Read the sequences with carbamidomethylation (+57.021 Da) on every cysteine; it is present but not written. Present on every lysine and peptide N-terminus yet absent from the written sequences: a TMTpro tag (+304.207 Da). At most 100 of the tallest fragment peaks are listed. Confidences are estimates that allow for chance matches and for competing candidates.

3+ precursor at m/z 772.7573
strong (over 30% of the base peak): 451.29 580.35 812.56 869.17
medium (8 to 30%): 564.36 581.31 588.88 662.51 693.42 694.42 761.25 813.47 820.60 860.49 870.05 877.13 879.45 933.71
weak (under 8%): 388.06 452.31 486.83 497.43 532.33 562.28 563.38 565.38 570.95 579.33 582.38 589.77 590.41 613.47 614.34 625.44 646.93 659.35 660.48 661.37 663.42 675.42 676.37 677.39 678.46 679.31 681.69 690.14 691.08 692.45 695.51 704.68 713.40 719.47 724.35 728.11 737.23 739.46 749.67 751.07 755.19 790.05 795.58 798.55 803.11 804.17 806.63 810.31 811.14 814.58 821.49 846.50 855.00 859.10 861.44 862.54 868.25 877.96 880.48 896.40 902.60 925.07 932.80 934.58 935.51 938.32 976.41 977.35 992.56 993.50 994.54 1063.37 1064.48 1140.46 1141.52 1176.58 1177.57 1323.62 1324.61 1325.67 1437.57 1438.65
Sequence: DAVALCELFNWLEK (confident)
Molecular formula: C94[13C]14H168N20[15N]4O29S
Error: +0.9 ppm
Cleavages seen: 9 of 13
From protein: Xaa-Pro aminopeptidase 1 (XPNPEP1, Q9NQW7)
Protein's organism: Homo sapiens
Precursor neutral mass: 2315.250 Da
Peak annotations: 451.29: y1, 452.31: y1 13C, 532.33: b7++, 580.35: y2, 581.31: y2 13C, 588.88: b8++, 590.41: b3, 661.37: b4, 662.51: b9++, 675.42: y3-H2O, 676.37: y3-H2O 13C, 693.42: y3, 694.42: y3 13C, 719.47: b10++, 812.56: b11++, 869.17: b12++, 879.45: y4, 880.48: y4 13C, 933.71: b13++, 993.50: y5, 994.54: y5 13C, 1176.58: b8, 1177.57: b8 13C, 1323.62: b9, 1324.61: b9 13C

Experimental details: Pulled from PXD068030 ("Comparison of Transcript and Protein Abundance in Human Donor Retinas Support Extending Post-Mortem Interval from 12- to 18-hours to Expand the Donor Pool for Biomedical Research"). Sampled organism(s): Homo sapiens. Experimental condition: material: retina (macular punch inferior to fovea); mixed in multiplex: post-mortem interval 12 h and 18 h, 7 donors; fraction: high pH fraction 34% acetonitrile. Peptides were generated by digestion with trypsin. Spectra from Orbitrap Eclipse, fragmentation method CID. Low-resolution MS/MS; allow 0.5 m/z on fragment masses.